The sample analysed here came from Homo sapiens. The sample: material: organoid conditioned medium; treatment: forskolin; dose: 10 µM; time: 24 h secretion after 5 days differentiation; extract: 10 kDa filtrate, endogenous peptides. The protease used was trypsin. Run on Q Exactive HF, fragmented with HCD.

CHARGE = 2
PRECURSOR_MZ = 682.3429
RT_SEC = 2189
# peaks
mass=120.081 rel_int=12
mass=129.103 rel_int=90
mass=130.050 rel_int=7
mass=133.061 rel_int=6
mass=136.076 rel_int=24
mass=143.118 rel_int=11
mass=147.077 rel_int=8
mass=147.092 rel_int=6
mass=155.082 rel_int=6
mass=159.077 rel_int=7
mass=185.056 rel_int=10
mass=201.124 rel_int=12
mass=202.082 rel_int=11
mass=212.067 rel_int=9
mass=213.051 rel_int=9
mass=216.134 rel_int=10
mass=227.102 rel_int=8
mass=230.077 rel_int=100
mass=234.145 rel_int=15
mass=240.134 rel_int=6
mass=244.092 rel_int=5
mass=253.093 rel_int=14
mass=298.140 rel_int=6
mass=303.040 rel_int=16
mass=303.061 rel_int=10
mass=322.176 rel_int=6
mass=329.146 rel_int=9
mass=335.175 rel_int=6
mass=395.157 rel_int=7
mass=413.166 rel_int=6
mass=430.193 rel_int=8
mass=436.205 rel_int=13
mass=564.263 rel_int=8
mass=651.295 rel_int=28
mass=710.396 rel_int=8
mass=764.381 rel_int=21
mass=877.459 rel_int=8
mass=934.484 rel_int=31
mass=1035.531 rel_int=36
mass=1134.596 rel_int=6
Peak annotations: y2 +SK at 234.145, y4 +SD at 436.205, y5 +Q at 564.263, y6 +S at 651.295, y7 +L at 764.381, y8 +L at 877.459, y9 +G at 934.484, y10 +T at 1035.531, y11 +V at 1134.596, b2 +DN at 230.077, b3 +V at 329.146, b4 +T at 430.193, y1-H2O at 129.103, y2-H2O at 216.134, b2-H2O at 212.067, b2-NH3 at 213.051, b4-NH3 at 413.166, a2 at 202.082, int TG at 159.077, int VT at 201.124
Interpretation: DNVTGLLSQSDSK 0.99
Mods: none
Calculated mass: 1362.6627 Da
Precursor mass error: +6.3 ppm
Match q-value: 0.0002
From protein: Myosin-9 (MYH9, P35579)
Protein positions: 1283-1295
Protein's organism: Homo sapiens
Neutral mass: 1362.671 Da
Peptide ends: one end was not made by the enzyme